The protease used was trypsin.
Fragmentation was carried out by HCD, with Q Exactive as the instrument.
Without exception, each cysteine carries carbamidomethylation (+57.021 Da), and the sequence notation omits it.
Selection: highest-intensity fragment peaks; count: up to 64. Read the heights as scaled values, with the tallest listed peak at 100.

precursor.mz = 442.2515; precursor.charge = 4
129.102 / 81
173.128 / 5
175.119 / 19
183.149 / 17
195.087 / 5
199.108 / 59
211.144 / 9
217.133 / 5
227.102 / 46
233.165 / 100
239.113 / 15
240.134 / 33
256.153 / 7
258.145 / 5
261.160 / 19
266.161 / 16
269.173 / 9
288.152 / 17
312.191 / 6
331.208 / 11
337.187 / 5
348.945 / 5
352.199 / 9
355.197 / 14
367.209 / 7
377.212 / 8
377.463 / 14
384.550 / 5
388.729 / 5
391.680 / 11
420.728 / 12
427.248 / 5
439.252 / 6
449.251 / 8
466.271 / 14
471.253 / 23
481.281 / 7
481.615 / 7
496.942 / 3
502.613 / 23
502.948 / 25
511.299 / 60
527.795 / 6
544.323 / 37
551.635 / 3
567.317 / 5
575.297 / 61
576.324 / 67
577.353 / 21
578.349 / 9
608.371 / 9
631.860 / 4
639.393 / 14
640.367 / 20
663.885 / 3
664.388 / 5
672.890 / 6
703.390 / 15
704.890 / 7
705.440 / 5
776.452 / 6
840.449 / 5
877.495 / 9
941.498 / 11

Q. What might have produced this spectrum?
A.
1. IFPEKPITHKPM(ox)GVR: 0.99

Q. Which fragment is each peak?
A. 233.165 [a2], 576.324 [y10(2+)], 575.297 [y5], 511.299 [y5-64], 199.108 [PE-28 internal], 227.102 [PE internal], 544.323 [y10-64(2+)], 240.134 [EK-18 internal], 502.948 [y13(3+) isotope], 502.613 [y13(3+)], 471.253 [y8(2+)], 640.367 [y11(2+)], 261.160 [b2], 175.119 [y1], 183.149 [PI-28 internal], 288.152 [y5(2+)], 266.161 [HK internal], 703.390 [y6], 239.113 [TH internal], 639.393 [y6-64], 377.463 [y13(4+) isotope], 355.197 [PEK internal], 420.728 [y7(2+)], 331.208 [y3], 941.498 [y8], 352.199 [y6(2+)], 211.144 [PI internal], 608.371 [y11-64(2+)], 877.495 [y8-64], 377.212 [y13(4+)], 449.251 [PITH internal], 704.890 [y12(2+)], 256.153 [y5-64(2+)], 367.209 [THK internal], 527.795 [y9(2+)], 776.452 [y7-64], 672.890 [y12-64(2+)], 439.252 [y8-64(2+)], 312.191 [PIT internal], 567.317 [y10-18(2+)], 384.550 [y10(3+)], 427.248 [y11(3+)], 840.449 [y7], 388.729 [y7-64(2+)], 258.145 [EK internal], 337.187 [PEK-18 internal], 631.860 [y11-17(2+)], 551.635 [y14(3+)]